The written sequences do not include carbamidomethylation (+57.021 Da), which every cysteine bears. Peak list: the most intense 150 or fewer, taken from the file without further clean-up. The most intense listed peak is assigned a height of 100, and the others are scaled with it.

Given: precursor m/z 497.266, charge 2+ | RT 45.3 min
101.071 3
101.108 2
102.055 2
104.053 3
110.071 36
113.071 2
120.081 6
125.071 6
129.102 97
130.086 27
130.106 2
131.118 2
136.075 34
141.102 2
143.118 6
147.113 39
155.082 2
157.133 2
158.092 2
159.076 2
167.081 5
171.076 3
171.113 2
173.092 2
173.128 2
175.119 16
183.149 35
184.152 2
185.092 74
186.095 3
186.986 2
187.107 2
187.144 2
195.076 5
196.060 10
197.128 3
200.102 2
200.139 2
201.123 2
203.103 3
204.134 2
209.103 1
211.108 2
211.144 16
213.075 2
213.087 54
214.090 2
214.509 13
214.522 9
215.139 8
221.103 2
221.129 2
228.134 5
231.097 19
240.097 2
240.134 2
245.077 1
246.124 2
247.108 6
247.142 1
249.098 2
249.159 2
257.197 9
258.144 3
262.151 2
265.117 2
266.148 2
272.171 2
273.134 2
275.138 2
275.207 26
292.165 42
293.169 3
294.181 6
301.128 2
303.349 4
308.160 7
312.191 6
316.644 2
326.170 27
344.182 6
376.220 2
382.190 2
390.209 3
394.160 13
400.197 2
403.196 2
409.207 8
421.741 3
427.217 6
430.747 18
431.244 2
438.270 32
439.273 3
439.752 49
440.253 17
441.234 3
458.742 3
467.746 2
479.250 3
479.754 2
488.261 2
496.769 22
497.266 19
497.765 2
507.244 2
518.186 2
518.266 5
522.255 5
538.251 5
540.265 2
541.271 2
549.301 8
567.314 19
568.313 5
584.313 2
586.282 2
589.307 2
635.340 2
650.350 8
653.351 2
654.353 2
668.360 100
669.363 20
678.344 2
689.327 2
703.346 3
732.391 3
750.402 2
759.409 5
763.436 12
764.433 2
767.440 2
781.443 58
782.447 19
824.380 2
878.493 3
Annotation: 147.113 is y1 +K, 275.207 is y2 +K, 438.270 is y3 +Y, 567.314 is y4 +E, 668.360 is y5 +T, 781.443 is y6 +L, 878.493 is y7 +P, 439.752 is y7 2+, 213.087 is b2 +DP, 326.170 is b3 +L, 427.217 is b4 +T, 129.102 is y1-H2O, 130.086 is y1-NH3, 257.197 is y2-H2O, 549.301 is y4-H2O, 650.350 is y5-H2O, 763.436 is y6-H2O, 430.747 is y7-H2O 2+, 195.076 is b2-H2O, 308.160 is b3-H2O, 409.207 is b4-H2O, 538.251 is b5-H2O, 185.092 is a2, 488.261 is precursor-H2O 2+, 497.266 is precursor 2+, 183.149 is internal PL-CO, 187.144 is internal LT-CO, 197.128 is internal LT-H2O, 203.103 is internal TE-CO, 211.144 is internal PL, 215.139 is internal LT, 231.097 is internal TE, 292.165 is internal YK, 294.181 is internal PLT-H2O, 312.191 is internal PLT, 344.182 is internal LTE, 394.160 is internal TEY, 441.234 is internal PLTE, 507.244 is internal LTEY, 522.255 is internal TEYK, 732.391 is internal PLTEYK, 101.108 is Imm-K, 102.055 is Imm-E, 136.075 is Imm-Y, 130.106 is y1-H2O isotope, 184.152 is internal PL-CO isotope, 186.095 is a2 isotope, 214.090 is b2 isotope, 293.169 is internal YK isotope, 439.273 is y3 isotope, 440.253 is y7 2+ isotope, 497.765 is precursor 2+ isotope, 568.313 is y4 isotope, 669.363 is y5 isotope, 764.433 is y6-H2O isotope, 782.447 is y6 isotope
Possible identities: {"DPLTEYKK": 0.99}
Backbone bonds with an ion: 7 of 7
Residues whose order the peaks leave open: none

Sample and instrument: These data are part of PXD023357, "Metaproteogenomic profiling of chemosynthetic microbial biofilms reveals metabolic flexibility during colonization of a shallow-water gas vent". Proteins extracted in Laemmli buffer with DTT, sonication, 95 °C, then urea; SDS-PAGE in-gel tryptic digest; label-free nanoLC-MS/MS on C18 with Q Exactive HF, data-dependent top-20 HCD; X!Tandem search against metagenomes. Sample conditions: organism: microbial mat metagenome (Epsilon- and Gammaproteobacteria); material: filamentous microbial biofilm; setting: shallow-water marine gas vent, about 3 m depth; extract: total protein, Laemmli buffer and urea, in-gel trypsin digest; method: label-free nanoLC-MS/MS, C18, Q Exactive HF, data-dependent acquisition. For digestion, trypsin was used.